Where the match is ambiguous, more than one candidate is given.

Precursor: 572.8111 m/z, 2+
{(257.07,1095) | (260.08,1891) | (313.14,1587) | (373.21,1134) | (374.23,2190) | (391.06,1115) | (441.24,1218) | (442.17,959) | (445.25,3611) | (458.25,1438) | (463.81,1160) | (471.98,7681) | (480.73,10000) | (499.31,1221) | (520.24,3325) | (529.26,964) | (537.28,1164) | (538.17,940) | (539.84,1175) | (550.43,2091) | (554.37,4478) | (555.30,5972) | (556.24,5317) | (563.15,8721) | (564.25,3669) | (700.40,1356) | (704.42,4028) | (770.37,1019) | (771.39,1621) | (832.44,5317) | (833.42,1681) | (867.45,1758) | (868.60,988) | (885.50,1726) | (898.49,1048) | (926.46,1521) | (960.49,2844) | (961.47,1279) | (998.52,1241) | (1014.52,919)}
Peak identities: y2+ = 260.08, b3+ = 313.14, y3+ = 374.23, b4+ = 441.24, y4+ = 445.25, y8++ = 480.73, y9++ = 537.28, b5-H2O+ = 554.37, b6+ = 700.40, y6+ = 704.42, b7+ = 771.39, y7+ = 832.44, y7+ isotope = 833.42, b8-H2O+ = 867.45, b8-H2O+ isotope = 868.60, b8+ = 885.50, y8+ = 960.49, y8+ isotope = 961.47, b9+ = 998.52
Sequence: AIQQMQANLK
P(correct): 0.99
Calculated mass: 1143.6070 Da; Error: +0.5 ppm; Share of listed intensity explained: 49%; Backbone bonds with an ion: 8 of 9; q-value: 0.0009

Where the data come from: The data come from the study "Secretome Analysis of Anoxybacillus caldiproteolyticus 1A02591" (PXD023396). The sample was prepared from Thermaerobacillus caldiproteolyticus. Protease used: trypsin. Run on LTQ Orbitrap Elite, fragmented with CID. Fragment tolerance: 0.5 m/z.